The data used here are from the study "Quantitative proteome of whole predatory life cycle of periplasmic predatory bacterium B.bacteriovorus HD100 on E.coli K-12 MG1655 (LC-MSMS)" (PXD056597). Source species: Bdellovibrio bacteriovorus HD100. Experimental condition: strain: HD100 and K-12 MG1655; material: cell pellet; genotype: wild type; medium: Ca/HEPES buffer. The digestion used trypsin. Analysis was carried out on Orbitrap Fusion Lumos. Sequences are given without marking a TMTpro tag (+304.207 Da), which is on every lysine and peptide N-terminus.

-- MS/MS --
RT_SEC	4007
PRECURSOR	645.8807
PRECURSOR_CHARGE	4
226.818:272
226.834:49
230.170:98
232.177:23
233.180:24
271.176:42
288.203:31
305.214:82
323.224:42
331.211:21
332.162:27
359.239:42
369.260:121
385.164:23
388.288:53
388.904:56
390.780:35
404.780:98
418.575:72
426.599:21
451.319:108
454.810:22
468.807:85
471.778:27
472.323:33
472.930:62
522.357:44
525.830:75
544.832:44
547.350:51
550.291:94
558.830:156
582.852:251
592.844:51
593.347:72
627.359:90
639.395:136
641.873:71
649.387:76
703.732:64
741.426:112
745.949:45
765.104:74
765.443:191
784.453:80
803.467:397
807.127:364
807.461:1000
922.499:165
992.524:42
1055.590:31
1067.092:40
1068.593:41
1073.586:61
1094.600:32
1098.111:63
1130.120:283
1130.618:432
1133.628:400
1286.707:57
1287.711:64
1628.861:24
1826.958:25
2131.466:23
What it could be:
#1 KAQNNIVNMRPYALALR (almost certain, 99%)
Modifications: only the fixed ones
Formula: C102[13C]14H196N30[15N]4O29S
Calculated monoisotopic mass: 2579.4979 Da
Precursor error: -1.6 ppm
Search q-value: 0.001
Protein match: ATP synthase gamma chain (atpG, Q6MGM6)
Residues: 34-50
Organism: Bdellovibrio bacteriovorus
Observed mass: 2579.494 Da
Residues the ladder does not order: V7-N8, M9-R10, P11-A13, L16-R17
Peak labels:
ion	m/z
y(2)-NH3	271.176
y(2)	288.203
intact tag	305.214
internal-PYA	332.162
y(3)	359.239
b(1)^2+	369.260
b(2)^2+	404.780
b(3)^2+	468.807
y(8)-NH3^2+	471.778
y(4)	472.323
b(4)^2+	525.830
b(5)^2+	582.852
b(10)^3+	593.347
b(6)^2+	639.395
b(13)^3+	703.732
b(14)^3+	741.426
b(8)^2+	745.949
b(15)^3+	765.104
b(15)^3+ M+1	765.443
y(7)	803.467
y(16)^2+	922.499
y(9)-NH3	1073.586
y(11)-NH3	1286.707
y(11)-NH3 M+1	1287.711
y(16)-NH3	1826.958